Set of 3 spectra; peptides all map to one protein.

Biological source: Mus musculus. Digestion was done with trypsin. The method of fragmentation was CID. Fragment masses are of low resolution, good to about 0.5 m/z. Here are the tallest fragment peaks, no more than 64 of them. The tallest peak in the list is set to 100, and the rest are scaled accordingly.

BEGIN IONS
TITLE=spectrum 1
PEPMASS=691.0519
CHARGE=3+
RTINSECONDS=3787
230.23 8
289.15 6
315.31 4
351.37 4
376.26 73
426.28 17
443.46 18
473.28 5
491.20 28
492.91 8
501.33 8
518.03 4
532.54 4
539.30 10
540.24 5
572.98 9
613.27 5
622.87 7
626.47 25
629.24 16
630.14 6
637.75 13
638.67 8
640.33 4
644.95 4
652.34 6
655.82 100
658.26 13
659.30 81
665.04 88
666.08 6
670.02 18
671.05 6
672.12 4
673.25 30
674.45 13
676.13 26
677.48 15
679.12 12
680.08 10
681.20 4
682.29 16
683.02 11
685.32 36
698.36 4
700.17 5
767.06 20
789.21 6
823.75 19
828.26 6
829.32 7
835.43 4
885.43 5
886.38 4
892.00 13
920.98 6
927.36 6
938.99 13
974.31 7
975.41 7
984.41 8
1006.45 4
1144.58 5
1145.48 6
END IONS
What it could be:
1) [TMT6plex]-GDVQAQVGLGQLHLHGGR	firm, 99%
Interpreted peaks:
659.30 y6-NH3
685.32 prec-H2O 3+
676.13 y6
767.06 b13 2+
823.75 b14 2+
426.28 y4
629.24 b4
682.29 b5-H2O
658.26 y6-H2O
892.00 b15 2+
539.30 y5
572.98 y11 2+
492.91 b8 2+
984.41 b8
501.33 b3
289.15 y3
828.26 b6
927.36 b7
630.14 b4 isotope
473.28 a3
1144.58 y11
540.24 y5 isotope
700.17 b5
835.43 y16 2+
698.36 b12 2+

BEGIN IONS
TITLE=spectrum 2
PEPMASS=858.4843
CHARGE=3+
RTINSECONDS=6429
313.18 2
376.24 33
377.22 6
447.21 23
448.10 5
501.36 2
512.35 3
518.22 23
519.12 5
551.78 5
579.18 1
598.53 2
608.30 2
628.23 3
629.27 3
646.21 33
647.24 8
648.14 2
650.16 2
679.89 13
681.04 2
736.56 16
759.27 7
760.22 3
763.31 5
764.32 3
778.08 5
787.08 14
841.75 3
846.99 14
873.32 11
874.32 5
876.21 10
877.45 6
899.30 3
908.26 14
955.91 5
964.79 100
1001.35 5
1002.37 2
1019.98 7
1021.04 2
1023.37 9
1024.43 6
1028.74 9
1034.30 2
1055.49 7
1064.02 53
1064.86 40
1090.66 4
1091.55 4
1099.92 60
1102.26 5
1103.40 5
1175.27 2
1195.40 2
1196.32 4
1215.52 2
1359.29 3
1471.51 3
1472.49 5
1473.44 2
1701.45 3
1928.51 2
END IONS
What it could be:
1) [TMT6plex]-VSYALLFGDYLTQNIQAAK[TMT6plex]	firm, 99%
Interpreted peaks:
964.79 b15 2+
1099.92 b18 2+
1064.02 b17 2+
376.24 y1
646.21 y4
447.21 y2
518.22 y3
736.56 b11 2+
787.08 b12 2+
908.26 b14 2+
679.89 b10 2+
873.32 y6
876.21 b6
1028.74 b16 2+
1023.37 b7
647.24 y4 isotope
759.27 y5
1024.43 b7 isotope
377.22 y1 isotope
1102.26 y8
519.12 y3 isotope
551.78 y8 2+
763.31 b5
448.10 y2 isotope
874.32 y6 isotope
1001.35 y7
628.23 y4-H2O
760.22 y5 isotope
1471.51 b11
841.75 b13-H2O 2+
764.32 b5 isotope
1002.37 y7 isotope
1195.40 b9
650.16 b4
1215.52 y9
579.18 b3

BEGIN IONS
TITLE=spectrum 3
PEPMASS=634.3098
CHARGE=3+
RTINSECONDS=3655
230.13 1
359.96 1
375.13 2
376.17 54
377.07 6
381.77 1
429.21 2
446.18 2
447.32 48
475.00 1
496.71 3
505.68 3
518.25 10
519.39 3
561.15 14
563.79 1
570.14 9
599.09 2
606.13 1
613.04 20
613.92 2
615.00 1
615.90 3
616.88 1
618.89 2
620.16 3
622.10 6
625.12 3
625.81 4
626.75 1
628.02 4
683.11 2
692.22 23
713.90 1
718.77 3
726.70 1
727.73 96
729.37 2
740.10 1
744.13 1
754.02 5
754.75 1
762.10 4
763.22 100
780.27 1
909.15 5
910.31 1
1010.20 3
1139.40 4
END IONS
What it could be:
1) [TMT6plex]-WGFC[Carbamidomethyl]ETEEDAAK[TMT6plex]	firm, 99%
Interpreted peaks:
763.22 b11 2+
727.73 b10 2+
376.17 y1
447.32 y2
692.22 b9 2+
561.15 y8 2+ or b7-H2O 2+
518.25 y3
570.14 b7 2+
377.07 y1 isotope
909.15 b5
1139.40 b7
625.81 b8-H2O 2+
718.77 b10-H2O 2+
505.68 b6 2+
1010.20 b6
620.16 b3
519.39 y3 isotope
429.21 y2-H2O
446.18 y6 2+
910.31 b5 isotope

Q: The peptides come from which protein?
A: Protein sel-1 homolog 1 (Sel1l, Q9Z2G6).

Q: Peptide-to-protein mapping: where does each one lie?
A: WGFCETEEDAAK (161-172), VSYALLFGDYLTQNIQAAK (221-239), GDVQAQVGLGQLHLHGGR (367-384).

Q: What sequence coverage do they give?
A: They account for 49 of the protein's 790 residues (6%).